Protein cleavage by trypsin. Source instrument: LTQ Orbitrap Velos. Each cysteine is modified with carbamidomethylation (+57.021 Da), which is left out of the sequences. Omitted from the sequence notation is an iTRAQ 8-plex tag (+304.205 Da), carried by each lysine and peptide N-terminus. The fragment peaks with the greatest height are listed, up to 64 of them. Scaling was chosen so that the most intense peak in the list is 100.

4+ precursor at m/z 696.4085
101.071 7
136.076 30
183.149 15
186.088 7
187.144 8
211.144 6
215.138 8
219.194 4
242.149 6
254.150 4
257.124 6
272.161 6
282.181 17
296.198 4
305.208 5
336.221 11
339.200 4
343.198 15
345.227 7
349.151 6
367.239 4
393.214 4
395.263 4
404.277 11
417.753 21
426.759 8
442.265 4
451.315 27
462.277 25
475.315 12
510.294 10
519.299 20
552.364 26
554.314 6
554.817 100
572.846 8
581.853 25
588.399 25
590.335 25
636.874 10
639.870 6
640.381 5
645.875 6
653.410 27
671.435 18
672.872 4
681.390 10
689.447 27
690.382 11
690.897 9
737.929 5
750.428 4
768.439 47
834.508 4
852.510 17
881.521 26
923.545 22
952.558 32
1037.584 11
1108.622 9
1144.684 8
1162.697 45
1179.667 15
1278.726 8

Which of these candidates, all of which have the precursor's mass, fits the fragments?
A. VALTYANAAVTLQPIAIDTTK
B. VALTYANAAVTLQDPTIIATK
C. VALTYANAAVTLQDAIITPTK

Pick A, VALTYANAAVTLQPIAIDTTK.

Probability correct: 99%
What each peak is: Imm-Q (101.07) | Imm-Y (136.08) | PI-CO internal (183.15) | AN internal (186.09) | LT-CO internal (187.14) | PI internal (211.14) | LT internal (215.14) | LQ internal (242.15) | AVT-H2O internal (254.15) | ANA internal (257.12) | AVT internal (272.16) | PIA internal (282.18) | LQP internal (339.20) | TLQ internal (343.20) | YAN internal (349.15) | PIAI internal (395.26) | b1 (404.28) | VTLQ internal (442.27) | y1 (451.32) | b2 (475.32) | y2 (552.36) | y8-H2O++ (572.85) | y8++ (581.85) | b3 (588.40) | y9-H2O++ (636.87) | y9++ (645.88) | y3 (653.41) | b4-H2O (671.44) | b4 (689.45) | y4-H2O (750.43) | y4 (768.44) | b5-H2O (834.51) | b5 (852.51) | y5 (881.52) | b6 (923.55) | y6 (952.56) | b7 (1037.58) | b8 (1108.62) | y8-H2O (1144.68) | y8 (1162.70) | b9 (1179.67) | b10 (1278.73)